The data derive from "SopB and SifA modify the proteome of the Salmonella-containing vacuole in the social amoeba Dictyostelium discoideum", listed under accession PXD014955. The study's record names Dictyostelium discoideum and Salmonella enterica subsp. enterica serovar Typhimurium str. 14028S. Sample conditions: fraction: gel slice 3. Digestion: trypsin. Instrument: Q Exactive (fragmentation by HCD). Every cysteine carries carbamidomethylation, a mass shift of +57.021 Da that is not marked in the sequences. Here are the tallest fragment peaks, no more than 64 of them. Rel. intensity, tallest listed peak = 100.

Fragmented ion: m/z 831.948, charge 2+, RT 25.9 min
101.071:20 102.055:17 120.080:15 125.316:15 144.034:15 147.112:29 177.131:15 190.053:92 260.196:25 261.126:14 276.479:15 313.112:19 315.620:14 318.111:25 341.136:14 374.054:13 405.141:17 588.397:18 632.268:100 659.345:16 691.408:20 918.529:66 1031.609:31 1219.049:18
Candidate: (+42.01)-M(+15.99)QSNLINLFNGIIK
Probability correct: 99%
Runners-up: none
Molecular formula: C74H123N19O22S | Intensity explained: 68% | Bonds covered: 8 of 13 | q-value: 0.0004 | Neutral mass: 1661.881 Da
Explained peaks: 147.112 y1 +K, 260.196 y2 +I, 691.408 y6, 918.529 y8 +NL, 1031.609 y9 +I, 190.053 b1 +(+42.01)-M(+15.99), 318.111 b2 +Q, 405.141 b3 +S, 632.268 b5 +NL, 101.071 Imm-Q, 120.080 Imm-F